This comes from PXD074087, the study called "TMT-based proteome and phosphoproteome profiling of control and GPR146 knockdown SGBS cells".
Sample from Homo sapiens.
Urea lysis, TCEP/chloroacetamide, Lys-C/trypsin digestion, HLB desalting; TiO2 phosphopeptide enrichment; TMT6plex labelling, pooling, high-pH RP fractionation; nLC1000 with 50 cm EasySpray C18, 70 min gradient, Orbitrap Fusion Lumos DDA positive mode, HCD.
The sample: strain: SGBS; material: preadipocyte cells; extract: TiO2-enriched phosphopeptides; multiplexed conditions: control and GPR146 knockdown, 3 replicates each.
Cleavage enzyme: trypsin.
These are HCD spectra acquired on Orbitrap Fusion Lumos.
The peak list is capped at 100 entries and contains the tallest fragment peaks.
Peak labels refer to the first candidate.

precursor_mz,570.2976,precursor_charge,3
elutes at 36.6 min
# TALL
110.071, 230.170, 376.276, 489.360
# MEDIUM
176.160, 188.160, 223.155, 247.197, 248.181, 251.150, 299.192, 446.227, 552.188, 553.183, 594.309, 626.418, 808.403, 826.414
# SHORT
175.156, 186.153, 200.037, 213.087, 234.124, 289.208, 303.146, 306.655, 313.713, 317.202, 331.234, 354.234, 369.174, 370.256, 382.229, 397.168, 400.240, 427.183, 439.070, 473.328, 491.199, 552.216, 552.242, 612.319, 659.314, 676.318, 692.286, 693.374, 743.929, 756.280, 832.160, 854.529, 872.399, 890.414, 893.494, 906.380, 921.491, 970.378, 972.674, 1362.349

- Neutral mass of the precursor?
  1707.871 Da, i.e. (m/z − 1.00728) × 3.

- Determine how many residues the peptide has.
  Peptide length = 10 residues.

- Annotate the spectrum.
  376.276 [y1 +K[+229.1629]], 489.360 [y2 +L], 626.418 [y3 +H], 313.713 [y3 2+], 370.256 [y4 2+ +L], 854.529 [y5 +D], 397.168 [b1 +[+229.1629]-S[+79.9663]], 756.280 [b4 +M[+15.9949]PD], 970.378 [b6 +VD], 446.227 [b2-H3PO4], 692.286 [b4-CH4SO], 872.399 [b6-H3PO4], 906.380 [b6-CH4SO], 369.174 [a1], 427.183 [internal PDVD], 110.071 [immonium H], 230.170 [tag ion]

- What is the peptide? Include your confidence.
  [+229.1629]-S[+79.9663]M[+15.9949]PDVDLHLK[+229.1629] [almost certain]

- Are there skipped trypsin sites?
  No missed cleavages.